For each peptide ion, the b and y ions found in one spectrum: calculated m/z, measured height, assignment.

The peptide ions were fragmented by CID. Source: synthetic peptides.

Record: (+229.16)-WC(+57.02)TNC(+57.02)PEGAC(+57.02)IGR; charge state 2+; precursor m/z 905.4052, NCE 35
<pre>
345.224 4 y3
416.250 31 b1
505.255 13 y4
576.292 25 y5
617.769 6 y11(2+)
633.314 99 y6
677.328 13 b3
762.356 4 y7
791.371 38 b4
859.409 100 y8
951.401 64 b5
1019.440 28 y9
1048.454 2 b6
1133.483 25 y10
1177.497 81 b7
1234.530 46 y11
1305.555 22 b9
1394.561 57 y12
1465.586 11 b10
1578.670 6 b11
1635.692 14 b12
</pre>

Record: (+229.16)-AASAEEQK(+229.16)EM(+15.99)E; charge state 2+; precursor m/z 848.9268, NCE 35
<pre>
637.361 38 b8(2+)
659.356 25 b5
701.883 100 b9(2+)
775.400 50 b10(2+)
788.399 38 b6
</pre>

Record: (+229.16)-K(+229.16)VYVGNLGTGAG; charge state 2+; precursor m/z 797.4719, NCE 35
<pre>
362.167 1 y5
475.251 10 y6
560.350 60 b6(2+)
587.428 14 b1
589.294 1 y7
616.892 42 b7(2+)
645.403 53 b8(2+)
646.315 8 y8
686.497 20 b2
695.927 64 b9(2+)
724.437 72 b10(2+)
745.384 11 y9
759.956 100 b11(2+)
849.560 14 b3
908.447 3 y10
948.628 21 b4
1005.650 6 b5
1007.516 2 y11
1119.693 16 b6
1232.777 13 b7
1289.798 8 b8
</pre>

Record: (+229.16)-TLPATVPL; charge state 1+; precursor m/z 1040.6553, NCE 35
<pre>
331.218 1 b1
444.302 9 b2
597.361 3 y6
612.392 5 b4
713.440 24 b5
812.508 100 b6
909.561 2 b7
</pre>

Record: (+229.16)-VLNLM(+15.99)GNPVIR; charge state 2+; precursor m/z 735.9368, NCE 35
<pre>
329.239 50 b1
442.323 50 b2
556.366 50 b3
669.450 100 b4
987.549 50 b7
1142.635 50 y10
</pre>

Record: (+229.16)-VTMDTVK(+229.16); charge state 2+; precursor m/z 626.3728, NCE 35
<pre>
329.239 31 b1
376.276 48 y1
411.733 1 y5(2+)
430.286 14 b2
462.257 1 y6(2+)
475.344 15 y2
561.327 15 b3
576.392 100 y3
676.354 98 b4
691.419 20 y4
777.401 15 b5
822.459 18 y5
876.470 18 b6
923.507 64 y6
</pre>

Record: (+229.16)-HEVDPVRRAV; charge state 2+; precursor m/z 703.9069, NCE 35
<pre>
345.224 5 y3
349.227 1 y6(2+)
367.229 10 b1
496.272 19 b2
531.798 3 b7(2+)
595.340 13 b3
609.849 11 b8(2+)
645.367 9 b9(2+)
697.447 100 y6
710.367 92 b4
812.474 3 y7
911.542 6 y8
1040.585 1 y9
1062.589 3 b7
</pre>

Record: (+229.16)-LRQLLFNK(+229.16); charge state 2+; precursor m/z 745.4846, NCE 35
<pre>
343.254 25 b1
370.753 1 b4(2+)
376.276 90 y1
427.295 3 b5(2+)
490.319 67 y2
499.355 51 b2
500.829 16 b6(2+)
557.850 31 b7(2+)
574.361 19 y7(2+)
627.414 24 b3
637.387 100 y3
750.471 27 y4
853.582 46 b5
863.555 55 y5
991.614 76 y6
1000.651 48 b6
1114.693 75 b7
1147.715 13 y7
</pre>

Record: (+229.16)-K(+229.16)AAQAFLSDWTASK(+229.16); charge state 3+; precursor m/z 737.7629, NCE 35
<pre>
329.736 1 b2(2+)
365.255 2 b3(2+)
376.276 7 y1
429.284 9 b4(2+)
463.308 19 y2
464.803 22 b5(2+)
534.345 27 y3
538.337 30 b6(2+)
587.428 2 b1
594.879 26 b7(2+)
635.393 32 y4
638.395 11 b8(2+)
658.465 1 b2
695.908 100 b9(2+)
729.502 1 b3
788.948 25 b10(2+)
821.472 23 y5
839.472 32 b11(2+)
857.561 3 b4
874.990 14 b12(2+)
918.506 10 b13(2+)
928.598 3 b5
936.499 10 y6
1023.531 17 y7
1075.666 3 b6
1136.615 5 y8
1188.750 2 b7
1283.683 2 y9
1390.809 2 b9
</pre>

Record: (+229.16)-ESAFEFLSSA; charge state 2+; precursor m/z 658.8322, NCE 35
<pre>
264.119 21 y3
359.213 8 b1
377.203 12 y4
517.282 8 b3
524.271 25 y5
664.350 8 b4
793.393 58 b5
800.383 4 y7
940.461 88 b6
1053.545 100 b7
1140.578 29 b8
</pre>

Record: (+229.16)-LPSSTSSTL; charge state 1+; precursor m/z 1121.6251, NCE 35
<pre>
343.254 14 b1
407.214 1 y4
440.307 2 b2
508.261 1 y5
527.339 7 b3
595.293 3 y6
614.371 11 b4
715.419 18 b5
779.378 100 y8
802.451 22 b6
889.483 31 b7
990.531 44 b8
</pre>